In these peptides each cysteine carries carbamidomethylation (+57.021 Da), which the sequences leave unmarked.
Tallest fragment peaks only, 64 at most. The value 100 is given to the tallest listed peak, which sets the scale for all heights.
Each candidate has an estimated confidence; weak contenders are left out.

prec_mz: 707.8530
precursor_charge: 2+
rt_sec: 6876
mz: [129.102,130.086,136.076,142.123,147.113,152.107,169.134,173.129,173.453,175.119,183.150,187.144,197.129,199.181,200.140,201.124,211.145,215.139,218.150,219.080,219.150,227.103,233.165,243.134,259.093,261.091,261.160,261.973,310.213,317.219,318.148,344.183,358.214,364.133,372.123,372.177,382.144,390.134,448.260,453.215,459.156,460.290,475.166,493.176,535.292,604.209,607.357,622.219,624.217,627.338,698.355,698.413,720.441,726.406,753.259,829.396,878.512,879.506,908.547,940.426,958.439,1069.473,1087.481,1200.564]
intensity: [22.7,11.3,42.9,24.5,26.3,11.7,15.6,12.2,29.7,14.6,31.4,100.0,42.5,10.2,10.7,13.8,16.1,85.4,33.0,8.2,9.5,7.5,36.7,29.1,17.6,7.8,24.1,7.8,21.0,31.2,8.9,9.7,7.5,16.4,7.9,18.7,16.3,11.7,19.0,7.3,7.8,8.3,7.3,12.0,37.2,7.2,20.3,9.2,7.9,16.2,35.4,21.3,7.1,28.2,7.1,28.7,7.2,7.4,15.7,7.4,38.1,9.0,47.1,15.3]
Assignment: LTIEEMYSMVAK (prob. 0.50); alternatively LTLEEMYSMVAK (prob. 0.50)
Leucine and isoleucine cannot be told apart here.
What each peak is (top candidate):
147.113 y(1)
218.150 y(2)
317.219 y(3)
448.260 y(4)
535.292 y(5)
698.355 y(6)
829.396 y(7)
958.439 y(8)
1087.481 y(9)
1200.564 y(10)
215.139 b(2)
129.102 y(1)-H2O
130.086 y(1)-NH3
200.140 y(2)-H2O
201.124 y(2)-NH3
940.426 y(8)-H2O
1069.473 y(9)-H2O
197.129 b(2)-H2O
310.213 b(3)-H2O
187.144 a(2)
219.080 int(SM)
243.134 int(IE)
259.093 int(EE)
261.091 int(EM)
318.148 int(SMV)
344.183 int(TIE)
364.133 int(MYS-H2O)
372.123 int(EEM-H2O)
372.177 int(IEE)
382.144 int(MYS)
390.134 int(EEM)
136.076 imm. Y

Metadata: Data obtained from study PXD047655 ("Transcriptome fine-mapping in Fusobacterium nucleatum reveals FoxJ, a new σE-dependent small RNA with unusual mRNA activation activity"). Sample species: Fusobacterium nucleatum subsp. nucleatum ATCC 23726. Sample details: strain: ATCC 23726; material: cells; genome: NZ_CP028109.1. Cleavage enzyme: trypsin. Acquisition details: instrument Orbitrap Fusion, fragmentation HCD.